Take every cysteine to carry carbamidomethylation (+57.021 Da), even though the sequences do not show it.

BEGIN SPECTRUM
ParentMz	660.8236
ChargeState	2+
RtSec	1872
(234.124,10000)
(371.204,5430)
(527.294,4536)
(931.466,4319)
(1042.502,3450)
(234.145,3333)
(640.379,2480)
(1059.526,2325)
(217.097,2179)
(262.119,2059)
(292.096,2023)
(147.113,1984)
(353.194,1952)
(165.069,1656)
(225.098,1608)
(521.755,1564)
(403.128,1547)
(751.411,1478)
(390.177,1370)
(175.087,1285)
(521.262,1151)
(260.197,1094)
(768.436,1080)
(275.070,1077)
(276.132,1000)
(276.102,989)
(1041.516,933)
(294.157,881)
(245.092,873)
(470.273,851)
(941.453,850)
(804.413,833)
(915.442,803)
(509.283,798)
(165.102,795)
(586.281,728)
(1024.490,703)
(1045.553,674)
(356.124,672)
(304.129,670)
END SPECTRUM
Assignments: 147.113 (y1); 225.098 (HS internal); 234.124 (a2); 234.145 (y2); 245.092 (b2-NH3); 262.119 (b2); 276.132 (FQ internal); 292.096 (QM(diox) internal); 294.157 (GVH internal); 353.194 (y3-H2O); 371.204 (y3); 390.177 (b3); 470.273 (y4); 509.283 (y5-H2O); 521.262 (y9-H2O^2); 521.755 (y9-NH3^2); 527.294 (y5); 640.379 (y6); 751.411 (y7-NH3); 768.436 (y7); 931.466 (y8); 1041.516 (y9-H2O); 1042.502 (y9-NH3); 1059.526 (y9)
Potential peptides:
  NFQM(diox)QLGVHSK [fairly confident, 90%]
Modifications: dioxidation on M4 | Share of listed intensity explained: 78% | Bond coverage: 9 of 10 | Stretches of unproven order: N1-F2

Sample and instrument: Peptides were generated by digestion with trypsin. Run on Orbitrap Exploris 480, fragmented with HCD.